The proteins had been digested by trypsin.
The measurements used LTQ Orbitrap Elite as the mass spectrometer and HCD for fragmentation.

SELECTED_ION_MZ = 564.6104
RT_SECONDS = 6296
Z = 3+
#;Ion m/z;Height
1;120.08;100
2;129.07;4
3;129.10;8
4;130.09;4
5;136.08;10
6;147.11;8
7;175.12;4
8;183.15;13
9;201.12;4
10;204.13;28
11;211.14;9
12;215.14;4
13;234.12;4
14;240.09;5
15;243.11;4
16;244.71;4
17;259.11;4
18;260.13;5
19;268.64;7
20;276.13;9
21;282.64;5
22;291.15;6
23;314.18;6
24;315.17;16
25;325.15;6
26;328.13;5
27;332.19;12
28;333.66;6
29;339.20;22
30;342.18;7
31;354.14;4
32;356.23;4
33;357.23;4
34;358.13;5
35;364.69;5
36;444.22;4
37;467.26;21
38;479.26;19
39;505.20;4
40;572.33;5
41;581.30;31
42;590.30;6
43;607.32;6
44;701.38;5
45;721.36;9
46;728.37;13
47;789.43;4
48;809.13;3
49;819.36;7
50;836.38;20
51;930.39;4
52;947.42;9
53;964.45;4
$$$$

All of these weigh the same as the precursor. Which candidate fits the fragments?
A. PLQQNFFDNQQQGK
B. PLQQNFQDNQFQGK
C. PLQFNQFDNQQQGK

B: PLQQNFQDNQFQGK. Matches among the b and y ions: 9 for A, 13 for B and 7 for C.

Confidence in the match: 0.99
Interpreted peaks:
| m/z | ion |
|---|---|
| 120.08 | imm. F |
| 129.10 | y1-H2O |
| 130.09 | y1-NH3 |
| 147.11 | y1 |
| 183.15 | a2 |
| 204.13 | y2 |
| 211.14 | b2 |
| 243.11 | internal QN |
| 276.13 | internal FQ |
| 314.18 | y3-H2O |
| 315.17 | y3-NH3 |
| 332.19 | y3 |
| 339.20 | b3 |
| 358.13 | internal QDN |
| 467.26 | b4 |
| 479.26 | y4 |
| 505.20 | internal NFQD |
| 581.30 | b5 |
| 590.30 | y5-NH3 |
| 607.32 | y5 |
| 721.36 | y6 |
| 728.37 | b6 |
| 819.36 | y7-NH3 |
| 836.38 | y7 |
| 947.42 | y8-NH3 |
| 964.45 | y8 |